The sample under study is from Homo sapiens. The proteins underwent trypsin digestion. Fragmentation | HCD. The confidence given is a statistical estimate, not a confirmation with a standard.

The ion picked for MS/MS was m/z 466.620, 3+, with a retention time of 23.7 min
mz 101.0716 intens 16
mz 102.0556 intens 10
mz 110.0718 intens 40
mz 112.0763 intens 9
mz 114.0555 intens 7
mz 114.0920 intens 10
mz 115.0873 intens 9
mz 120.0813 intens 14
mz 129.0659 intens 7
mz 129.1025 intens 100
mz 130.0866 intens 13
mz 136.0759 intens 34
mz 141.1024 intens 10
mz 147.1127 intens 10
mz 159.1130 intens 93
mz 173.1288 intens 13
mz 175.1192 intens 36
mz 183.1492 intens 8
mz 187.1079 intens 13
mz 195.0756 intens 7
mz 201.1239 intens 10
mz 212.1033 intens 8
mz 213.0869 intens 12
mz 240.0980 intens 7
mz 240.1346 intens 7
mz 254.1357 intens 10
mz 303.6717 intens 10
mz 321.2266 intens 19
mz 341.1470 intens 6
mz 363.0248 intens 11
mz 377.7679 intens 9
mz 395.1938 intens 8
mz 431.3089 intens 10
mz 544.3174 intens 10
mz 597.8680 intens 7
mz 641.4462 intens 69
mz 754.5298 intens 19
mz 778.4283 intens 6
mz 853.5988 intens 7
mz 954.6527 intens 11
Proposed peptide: SVQETVLPIKKR [99%]
PTMs: none
Molecular formula: C62H112N18O18
Monoisotopic mass: 1396.8402 Da
Protein: Methyl-CpG-binding protein 2 (MECP2, P51608)
Protein's organism: Homo sapiens
Observed mass: 1396.838 Da
What each peak is:
m/z 159.1130: a(2)
m/z 641.4462: y(5)
m/z 175.1192: y(1)
m/z 754.5298: y(6)
m/z 321.2266: y(5)++
m/z 101.0716: imm Q
m/z 187.1079: b(2)
m/z 173.1288: int TV-CO
m/z 954.6527: y(8)
m/z 102.0556: imm E
m/z 201.1239: int TV
m/z 431.3089: y(3)
m/z 377.7679: y(6)++
m/z 597.8680: y(10)-NH3++
m/z 853.5988: y(7)